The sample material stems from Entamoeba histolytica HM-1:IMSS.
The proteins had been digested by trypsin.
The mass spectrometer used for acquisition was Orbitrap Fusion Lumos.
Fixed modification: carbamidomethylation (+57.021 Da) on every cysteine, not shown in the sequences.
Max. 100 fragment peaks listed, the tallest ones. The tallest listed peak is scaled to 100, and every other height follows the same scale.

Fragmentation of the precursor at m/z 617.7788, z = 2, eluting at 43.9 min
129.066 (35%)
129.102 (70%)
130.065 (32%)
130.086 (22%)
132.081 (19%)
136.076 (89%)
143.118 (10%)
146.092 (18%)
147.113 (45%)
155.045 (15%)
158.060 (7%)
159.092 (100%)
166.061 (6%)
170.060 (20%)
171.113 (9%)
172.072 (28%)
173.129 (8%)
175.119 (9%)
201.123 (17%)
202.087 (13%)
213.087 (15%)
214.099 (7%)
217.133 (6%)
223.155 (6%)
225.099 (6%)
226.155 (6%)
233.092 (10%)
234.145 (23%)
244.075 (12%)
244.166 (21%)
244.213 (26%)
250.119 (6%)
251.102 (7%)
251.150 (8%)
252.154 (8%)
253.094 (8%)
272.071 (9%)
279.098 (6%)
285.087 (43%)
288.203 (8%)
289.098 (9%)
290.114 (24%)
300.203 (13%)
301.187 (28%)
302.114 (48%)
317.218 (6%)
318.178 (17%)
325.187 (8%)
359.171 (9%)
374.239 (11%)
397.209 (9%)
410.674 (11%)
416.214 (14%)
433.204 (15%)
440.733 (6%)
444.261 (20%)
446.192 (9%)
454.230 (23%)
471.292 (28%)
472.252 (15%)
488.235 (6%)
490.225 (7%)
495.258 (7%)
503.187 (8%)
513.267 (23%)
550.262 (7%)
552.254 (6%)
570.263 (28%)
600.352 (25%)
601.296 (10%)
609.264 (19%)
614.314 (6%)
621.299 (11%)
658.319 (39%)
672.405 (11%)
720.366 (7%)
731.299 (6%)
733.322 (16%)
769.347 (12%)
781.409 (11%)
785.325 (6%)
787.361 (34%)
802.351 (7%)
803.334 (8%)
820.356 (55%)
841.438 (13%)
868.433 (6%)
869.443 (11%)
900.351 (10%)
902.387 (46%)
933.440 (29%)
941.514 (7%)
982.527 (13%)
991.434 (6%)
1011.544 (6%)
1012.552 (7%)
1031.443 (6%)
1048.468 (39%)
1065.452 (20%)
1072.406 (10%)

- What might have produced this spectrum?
  WDISYHN(+0.98)GNK
Confidence: 99%

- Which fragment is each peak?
  y(1) (147.113), y(3) (318.178), y(4) (433.204), y(5) (570.263), y(6) (733.322), y(7) (820.356), y(8) (933.440), y(9) (1048.468), b(2) (302.114), b(6) (802.351), y(1)-H2O (129.102), y(1)-NH3 (130.086), y(7)-NH3 (803.334), y(9)-NH3 (1031.443), b(7)-NH3 (900.351), p-NH3++ (609.264), int SYHN(+0.98) (503.187), Imm-Y (136.076), Imm-W (159.092)

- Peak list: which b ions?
  b2 and b6.

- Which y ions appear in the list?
  y1, y3, y4, y5, y6, y7, y8 and y9.

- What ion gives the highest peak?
  The peak at m/z 159.092 is assigned to Imm-W, which represents the immonium ion of tryptophan.

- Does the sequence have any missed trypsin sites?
  None were missed.